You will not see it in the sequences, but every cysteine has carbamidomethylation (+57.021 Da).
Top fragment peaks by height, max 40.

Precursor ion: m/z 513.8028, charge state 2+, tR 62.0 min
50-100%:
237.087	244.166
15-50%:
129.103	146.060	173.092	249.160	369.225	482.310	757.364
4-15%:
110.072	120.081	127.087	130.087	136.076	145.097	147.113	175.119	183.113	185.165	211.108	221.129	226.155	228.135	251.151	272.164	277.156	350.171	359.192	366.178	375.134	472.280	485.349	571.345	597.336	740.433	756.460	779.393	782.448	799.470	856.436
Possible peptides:
  [Carbamyl]-LNGKVIDPK 85%
  LNGK[Carbamyl]VIDPK 10%
Modified residues: carbamylation on the N-terminus
Calculated mass: 1025.5869 Da
Mass error: +4.0 ppm
Source protein: Heterogeneous nuclear ribonucleoprotein D0 (HNRNPD, Q14103)
Residues: 162-170
Protein's organism: Homo sapiens
Observed mass: 1025.591 Da
Order not fixed by the main ion series: L1-N2, G3-K4
Peak identities, assuming the first: 147.113 y1, 244.166 y2, 359.192 y3, 472.280 y4, 571.345 y5, 756.460 y7, 130.087 y1-NH3, 226.155 y2-H2O, 129.103 a1

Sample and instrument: The sample comes from Homo sapiens. Conditions of this sample: strain: HEK293T; material: cells; method: Q Exactive, data-dependent MS/MS. Protease: trypsin. Fragmented using HCD.